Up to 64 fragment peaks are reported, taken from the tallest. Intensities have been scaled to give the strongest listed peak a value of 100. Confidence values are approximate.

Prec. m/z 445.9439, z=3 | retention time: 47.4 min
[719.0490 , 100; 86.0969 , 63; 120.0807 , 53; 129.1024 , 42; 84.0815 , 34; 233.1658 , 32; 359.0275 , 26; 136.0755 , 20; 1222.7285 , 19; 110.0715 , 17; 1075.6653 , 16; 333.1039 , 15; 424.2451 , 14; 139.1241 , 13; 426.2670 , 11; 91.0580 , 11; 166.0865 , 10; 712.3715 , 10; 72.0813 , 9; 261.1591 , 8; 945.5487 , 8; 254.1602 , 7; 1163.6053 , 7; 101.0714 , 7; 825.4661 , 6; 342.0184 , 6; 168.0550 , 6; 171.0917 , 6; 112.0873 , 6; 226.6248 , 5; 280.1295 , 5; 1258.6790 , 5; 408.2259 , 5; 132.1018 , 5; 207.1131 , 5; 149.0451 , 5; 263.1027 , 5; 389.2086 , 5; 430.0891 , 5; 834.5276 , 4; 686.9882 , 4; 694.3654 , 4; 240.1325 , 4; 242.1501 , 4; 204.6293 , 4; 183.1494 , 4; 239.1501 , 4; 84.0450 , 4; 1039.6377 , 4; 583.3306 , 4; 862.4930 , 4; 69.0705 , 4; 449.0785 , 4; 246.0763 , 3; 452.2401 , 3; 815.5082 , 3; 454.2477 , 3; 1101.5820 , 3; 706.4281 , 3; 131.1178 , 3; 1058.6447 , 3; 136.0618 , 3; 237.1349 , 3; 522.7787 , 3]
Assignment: IFIQKKAVKNF (toss-up, 55%); else LFIQKKAVKNF (toss-up, 40%)
These differ only by I and L, which have the same mass.
Peak annotations (first sequence):
[719.0490 , 100 "?"; 86.0969 , 63 "immonium L/I"; 120.0807 , 53 "immonium F"; 129.1024 , 42 "?"; 84.0815 , 34 "immonium K-NH3"; 233.1658 , 32 "a2"; 359.0275 , 26 "?"; 136.0755 , 20 "?"; 1222.7285 , 19 "y10"; 110.0715 , 17 "?"; 1075.6653 , 16 "y9"; 333.1039 , 15 "?"; 424.2451 , 14 "?"; 139.1241 , 13 "?"; 426.2670 , 11 "?"; 91.0580 , 11 "?"; 166.0865 , 10 "y1"; 712.3715 , 10 "?"; 72.0813 , 9 "immonium V"; 261.1591 , 8 "b2"; 945.5487 , 8 "y8-NH3"; 254.1602 , 7 "?"; 1163.6053 , 7 "?"; 101.0714 , 7 "immonium Q"; 825.4661 , 6 "?"; 342.0184 , 6 "?"; 168.0550 , 6 "?"; 171.0917 , 6 "?"; 112.0873 , 6 "?"; 226.6248 , 5 "?"; 280.1295 , 5 "y2"; 1258.6790 , 5 "?"; 408.2259 , 5 "y3"; 132.1018 , 5 "?"; 207.1131 , 5 "?"; 149.0451 , 5 "?"; 263.1027 , 5 "y2-NH3"; 389.2086 , 5 "?"; 430.0891 , 5 "?"; 834.5276 , 4 "y7"; 686.9882 , 4 "?"; 694.3654 , 4 "?"; 240.1325 , 4 "?"; 242.1501 , 4 "?"; 204.6293 , 4 "?"; 183.1494 , 4 "?"; 239.1501 , 4 "?"; 84.0450 , 4 "immonium Q-NH3"; 1039.6377 , 4 "?"; 583.3306 , 4 "?"; 862.4930 , 4 "?"; 69.0705 , 4 "?"; 449.0785 , 4 "?"; 246.0763 , 3 "?"; 452.2401 , 3 "?"; 815.5082 , 3 "?"; 454.2477 , 3 "?"; 1101.5820 , 3 "?"; 706.4281 , 3 "y6"; 131.1178 , 3 "?"; 1058.6447 , 3 "y9-NH3"; 136.0618 , 3 "?"; 237.1349 , 3 "?"; 522.7787 , 3 "?"]

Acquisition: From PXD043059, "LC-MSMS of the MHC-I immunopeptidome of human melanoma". The material is from Homo sapiens. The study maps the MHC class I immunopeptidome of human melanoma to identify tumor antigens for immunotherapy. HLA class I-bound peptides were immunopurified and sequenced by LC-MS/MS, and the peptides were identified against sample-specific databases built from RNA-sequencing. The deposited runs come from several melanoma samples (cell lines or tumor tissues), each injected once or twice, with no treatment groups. Sample conditions: extract: MHC class I immunoprecipitated peptides. No protease was used to prepare these peptides. Tandem mass spectra were obtained on orbitrap.